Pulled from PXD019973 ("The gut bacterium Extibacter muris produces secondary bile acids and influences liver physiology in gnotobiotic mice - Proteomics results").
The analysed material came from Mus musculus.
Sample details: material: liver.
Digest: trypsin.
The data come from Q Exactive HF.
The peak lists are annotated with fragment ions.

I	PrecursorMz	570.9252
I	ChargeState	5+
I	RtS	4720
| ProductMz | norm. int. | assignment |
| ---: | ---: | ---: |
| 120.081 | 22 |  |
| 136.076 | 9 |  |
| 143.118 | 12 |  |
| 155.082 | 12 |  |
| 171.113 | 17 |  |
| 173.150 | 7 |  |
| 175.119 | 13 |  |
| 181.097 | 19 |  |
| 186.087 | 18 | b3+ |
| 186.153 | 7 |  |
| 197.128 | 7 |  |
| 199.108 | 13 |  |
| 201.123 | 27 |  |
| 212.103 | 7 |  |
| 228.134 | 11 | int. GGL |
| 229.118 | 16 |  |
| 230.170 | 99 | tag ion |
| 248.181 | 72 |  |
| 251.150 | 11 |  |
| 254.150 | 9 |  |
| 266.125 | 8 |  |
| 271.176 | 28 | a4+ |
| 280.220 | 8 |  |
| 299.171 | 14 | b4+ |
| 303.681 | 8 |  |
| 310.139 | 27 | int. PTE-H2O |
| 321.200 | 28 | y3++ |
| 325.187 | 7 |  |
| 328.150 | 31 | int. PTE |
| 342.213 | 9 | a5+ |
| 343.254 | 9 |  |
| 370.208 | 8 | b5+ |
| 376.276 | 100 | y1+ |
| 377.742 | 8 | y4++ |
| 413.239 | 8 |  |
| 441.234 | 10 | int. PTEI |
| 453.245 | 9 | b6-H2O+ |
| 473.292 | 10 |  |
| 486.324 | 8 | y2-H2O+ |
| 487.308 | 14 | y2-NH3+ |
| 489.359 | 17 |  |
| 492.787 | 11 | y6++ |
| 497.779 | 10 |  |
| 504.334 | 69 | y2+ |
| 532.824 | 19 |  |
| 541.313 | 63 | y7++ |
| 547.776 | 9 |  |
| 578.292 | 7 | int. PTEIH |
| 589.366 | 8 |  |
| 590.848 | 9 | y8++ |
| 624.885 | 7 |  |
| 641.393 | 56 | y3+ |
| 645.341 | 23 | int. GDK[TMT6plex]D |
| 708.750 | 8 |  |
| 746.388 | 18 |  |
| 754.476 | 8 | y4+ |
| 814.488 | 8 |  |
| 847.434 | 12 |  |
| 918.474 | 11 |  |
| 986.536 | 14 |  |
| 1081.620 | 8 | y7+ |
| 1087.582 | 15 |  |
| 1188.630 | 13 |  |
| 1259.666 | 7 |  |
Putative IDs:
1. AGGLATTGDK[TMT6plex]DILDIVPTEIHQK[TMT6plex], 90%
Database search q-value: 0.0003
Measured neutral mass: 2849.590 Da